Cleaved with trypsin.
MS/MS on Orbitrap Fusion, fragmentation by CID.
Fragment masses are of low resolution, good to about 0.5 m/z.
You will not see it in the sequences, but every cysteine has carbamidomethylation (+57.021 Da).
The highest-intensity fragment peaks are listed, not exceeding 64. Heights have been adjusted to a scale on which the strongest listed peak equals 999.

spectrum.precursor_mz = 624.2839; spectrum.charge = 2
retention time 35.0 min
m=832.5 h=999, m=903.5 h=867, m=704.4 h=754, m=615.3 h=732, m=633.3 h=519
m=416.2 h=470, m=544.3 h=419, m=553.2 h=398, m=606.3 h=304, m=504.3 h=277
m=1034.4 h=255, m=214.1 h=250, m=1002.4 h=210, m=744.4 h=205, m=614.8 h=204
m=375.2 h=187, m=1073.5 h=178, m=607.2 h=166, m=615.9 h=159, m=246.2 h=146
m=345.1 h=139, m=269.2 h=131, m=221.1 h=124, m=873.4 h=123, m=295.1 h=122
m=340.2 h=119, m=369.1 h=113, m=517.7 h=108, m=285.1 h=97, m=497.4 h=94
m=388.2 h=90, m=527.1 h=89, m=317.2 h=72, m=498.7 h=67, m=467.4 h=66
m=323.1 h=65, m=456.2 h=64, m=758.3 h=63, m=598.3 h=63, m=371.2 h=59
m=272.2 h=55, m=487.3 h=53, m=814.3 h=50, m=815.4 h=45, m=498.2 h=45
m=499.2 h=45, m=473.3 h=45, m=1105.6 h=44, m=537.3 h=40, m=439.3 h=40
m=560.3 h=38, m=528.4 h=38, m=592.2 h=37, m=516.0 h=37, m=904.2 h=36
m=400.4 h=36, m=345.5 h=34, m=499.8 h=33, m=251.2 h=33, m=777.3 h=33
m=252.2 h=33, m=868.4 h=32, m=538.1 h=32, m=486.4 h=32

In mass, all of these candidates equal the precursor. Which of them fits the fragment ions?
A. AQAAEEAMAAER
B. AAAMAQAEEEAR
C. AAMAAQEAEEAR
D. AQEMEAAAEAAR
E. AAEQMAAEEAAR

AAAMAQAEEEAR, candidate B.

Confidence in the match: 0.99
Assignments:
246.2: y2
375.2: y3
504.3: y4
633.3: y5
704.4: y6
832.5: y7
903.5: y8
1034.4: y9
517.7: y9(2+)
1105.6: y10
553.2: y10(2+)
214.1: b3
345.1: b4
416.2: b5
544.3: b6
744.4: b8
873.4: b9
1002.4: b10
1073.5: b11
487.3: y4-NH3
814.3: y7-H2O
598.3: b7-NH3
317.2: a4
388.2: a5